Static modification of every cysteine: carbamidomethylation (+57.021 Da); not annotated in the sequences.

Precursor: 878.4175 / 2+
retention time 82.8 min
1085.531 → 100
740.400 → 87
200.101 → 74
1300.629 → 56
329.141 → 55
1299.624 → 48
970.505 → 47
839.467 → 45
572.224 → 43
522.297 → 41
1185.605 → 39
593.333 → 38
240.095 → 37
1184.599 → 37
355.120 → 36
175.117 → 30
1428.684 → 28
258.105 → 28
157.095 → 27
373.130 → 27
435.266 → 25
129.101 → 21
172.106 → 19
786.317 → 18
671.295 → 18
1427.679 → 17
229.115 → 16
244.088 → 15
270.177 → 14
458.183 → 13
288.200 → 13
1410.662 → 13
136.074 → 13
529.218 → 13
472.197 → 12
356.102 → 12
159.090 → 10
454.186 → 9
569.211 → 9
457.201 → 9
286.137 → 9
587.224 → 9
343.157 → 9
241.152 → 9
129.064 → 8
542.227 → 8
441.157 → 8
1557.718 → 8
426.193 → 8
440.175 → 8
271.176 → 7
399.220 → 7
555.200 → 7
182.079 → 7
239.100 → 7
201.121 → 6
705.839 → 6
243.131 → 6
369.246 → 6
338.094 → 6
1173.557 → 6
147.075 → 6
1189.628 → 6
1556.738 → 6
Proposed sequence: [Carbamyl]-GVEQDVDMVFASFIR [99%]
Modifications: carbamylation on the N-terminus; Chemical formula: C77H118N20O25S; Monoisotopic mass: 1754.8298 Da; Explained intensity: 81%; Backbone bonds with an ion: 13 of 14; Protein's organism: Homo sapiens; Precursor neutral mass: 1754.820 Da; Order taken from the database: G1-V2
Annotation: 1085.53 y9 | 740.40 y6 | 200.10 b2 | 1300.63 y11 isotope | 329.14 b3 | 1299.62 y11 | 970.51 y8 | 839.47 y7 | 572.22 b5 | 522.30 y4 | 1185.61 y10 isotope | 593.33 y5 | 240.10 EQ-H2O internal | 1184.60 y10 | 355.12 EQD-H2O internal | 175.12 y1 | 1428.68 y12 isotope | 258.11 EQ internal | 373.13 EQD internal | 435.27 y3 | 172.11 a2 | 786.32 b7 | 671.30 b6 | 1427.68 y12 | 229.12 VE internal | 244.09 QD internal | 458.18 QDVD internal | 288.20 y2 | 1410.66 y12-NH3 | 472.20 VEQD internal | 457.20 b4 | 343.16 QDV internal | 440.18 b4-NH3 | 271.18 y2-NH3 | 555.20 b5-NH3 | 201.12 VE-CO internal

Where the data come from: The sample material stems from Homo sapiens. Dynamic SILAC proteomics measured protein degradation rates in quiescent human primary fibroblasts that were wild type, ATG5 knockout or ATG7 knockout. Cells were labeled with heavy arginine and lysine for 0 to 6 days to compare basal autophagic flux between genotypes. Sample details: strain: HCA2-hTert; material: primary fibroblasts; genotype: wild type; treatment: heavy SILAC labeling (13C6 Arg, 13C6 Lys); time: 4 days of labeling; medium: SILAC MEM with 15% dialyzed FBS; setting: confluent quiescent culture; fraction: 5. Ions fragmented via HCD.